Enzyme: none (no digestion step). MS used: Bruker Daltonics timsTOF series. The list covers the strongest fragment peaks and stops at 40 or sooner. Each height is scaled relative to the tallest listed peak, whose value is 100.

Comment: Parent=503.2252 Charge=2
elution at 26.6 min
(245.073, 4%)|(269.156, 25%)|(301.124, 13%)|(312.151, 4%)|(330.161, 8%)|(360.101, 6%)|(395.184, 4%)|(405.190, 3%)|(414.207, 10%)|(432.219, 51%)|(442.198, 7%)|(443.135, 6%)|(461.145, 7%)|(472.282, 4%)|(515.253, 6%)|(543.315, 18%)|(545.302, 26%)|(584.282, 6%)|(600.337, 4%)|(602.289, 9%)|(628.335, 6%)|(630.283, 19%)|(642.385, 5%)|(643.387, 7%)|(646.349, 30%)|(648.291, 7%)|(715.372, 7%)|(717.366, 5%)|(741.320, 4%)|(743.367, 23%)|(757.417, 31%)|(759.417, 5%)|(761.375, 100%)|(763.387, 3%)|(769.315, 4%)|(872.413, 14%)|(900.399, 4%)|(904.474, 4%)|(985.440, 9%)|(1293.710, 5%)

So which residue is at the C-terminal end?
That is leucine or isoleucine (L/I).

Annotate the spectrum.
269.156 y2 +HL, 432.219 y3 +Y, 545.302 y4 +I, 646.349 y5 +T, 761.375 y6 +D, 245.073 b2 +DE, 360.101 b3 +D, 461.145 b4 +T, 414.207 y3-H2O, 628.335 y5-H2O, 743.367 y6-H2O, 872.413 y7-H2O, 443.135 b4-H2O, 301.124 int YH, 312.151 int DTI-H2O, 330.161 int DTI, 515.253 int TIYH

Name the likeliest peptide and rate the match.
1. DEDTIYHL - confident, 99%